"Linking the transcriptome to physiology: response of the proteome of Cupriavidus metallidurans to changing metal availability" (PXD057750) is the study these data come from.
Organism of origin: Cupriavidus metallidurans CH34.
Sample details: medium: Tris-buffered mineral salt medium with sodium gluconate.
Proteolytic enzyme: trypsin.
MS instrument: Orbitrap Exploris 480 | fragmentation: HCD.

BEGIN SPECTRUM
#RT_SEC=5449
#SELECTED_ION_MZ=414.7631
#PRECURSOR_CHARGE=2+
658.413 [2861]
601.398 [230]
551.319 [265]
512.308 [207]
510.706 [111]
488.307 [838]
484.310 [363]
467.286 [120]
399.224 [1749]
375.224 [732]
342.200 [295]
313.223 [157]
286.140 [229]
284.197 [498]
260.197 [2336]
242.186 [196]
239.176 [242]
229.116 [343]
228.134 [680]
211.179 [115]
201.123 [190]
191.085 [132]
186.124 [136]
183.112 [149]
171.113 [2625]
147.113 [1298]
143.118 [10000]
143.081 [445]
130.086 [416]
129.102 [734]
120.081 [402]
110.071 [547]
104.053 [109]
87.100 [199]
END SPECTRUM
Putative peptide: GLGLLDIK
P(correct): 99%
PTMs: none; Chemical formula: C38H69N9O11; Calculated mass: 827.5117 Da; Backbone bonds with an ion: 6 of 7; Taxon: Cupriavidus metallidurans; Observed mass: 827.512 Da
Peak assignments:
a2: 143.118
y6: 658.413
b2: 171.113
y2: 260.197
int GLLD: 399.224
y1: 147.113
y4: 488.307
y1-H2O: 129.102
y3: 375.224
b3: 228.134
int LGL: 284.197
y1-NH3: 130.086
int LD: 229.116
int LLD: 342.200
b6-H2O: 551.319
y2-H2O: 242.186
int LD-CO: 201.123